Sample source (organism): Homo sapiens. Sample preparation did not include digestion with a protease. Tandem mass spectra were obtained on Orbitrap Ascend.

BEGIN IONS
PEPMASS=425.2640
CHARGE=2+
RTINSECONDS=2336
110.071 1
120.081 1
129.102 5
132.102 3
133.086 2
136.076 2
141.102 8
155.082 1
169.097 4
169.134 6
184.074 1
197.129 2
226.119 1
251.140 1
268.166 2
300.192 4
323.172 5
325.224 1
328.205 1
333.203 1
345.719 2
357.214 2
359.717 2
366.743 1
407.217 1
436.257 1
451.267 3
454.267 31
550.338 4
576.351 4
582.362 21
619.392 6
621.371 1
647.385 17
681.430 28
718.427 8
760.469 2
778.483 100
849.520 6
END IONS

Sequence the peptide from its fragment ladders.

The 2+ precursor at m/z 425.2640 corresponds to a neutral mass of 848.513 Da.

y ions read from the C-terminal end; the starting point is water plus a proton (19.018):
y1 132.102: +113.084 = L/I
y3 300.192: +168.090 = a gap, perhaps A + P
y4 357.214: +57.022 = G
y5 454.267: +97.053 = P
y6 582.362: +128.095 = K
y7 681.430: +99.068 = V
y8 778.483: +97.053 = P
Mass difference, last y ion to MH+: 71.04 = A

b fragments, read from the N-terminus, starting with one proton (1.007):
b2 169.097: +168.090 = a gap, perhaps A + P
b3 268.166: +99.069 = V
b? 550.338: +282.172 = a stretch of undetermined residues
b? 647.385: +97.047 = P
b? 718.427: +71.042 = A
From the end of the b ladder to the whole peptide (MH+, less water): 113.08 = L/I

matched_peptide = APVKPGPAL; calculated_mass = 848.512 Da. Caveat: nothing in these steps tells L from I.

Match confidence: 0.99
Ions assigned: 132.102 y1, 300.192 y3, 357.214 y4, 454.267 y5, 582.362 y6, 681.430 y7, 778.483 y8, 169.097 b2, 268.166 b3, 550.338 b6, 647.385 b7, 718.427 b8, 359.717 b8 2+, 141.102 a2, 619.392 a7, 849.520 prec, 155.082 internal-PG, 169.134 internal-PV-CO, 197.129 internal-PV, 226.119 internal-GPA, 323.172 internal-PGPA, 325.224 internal-PVK, 576.351 internal-PVKPGP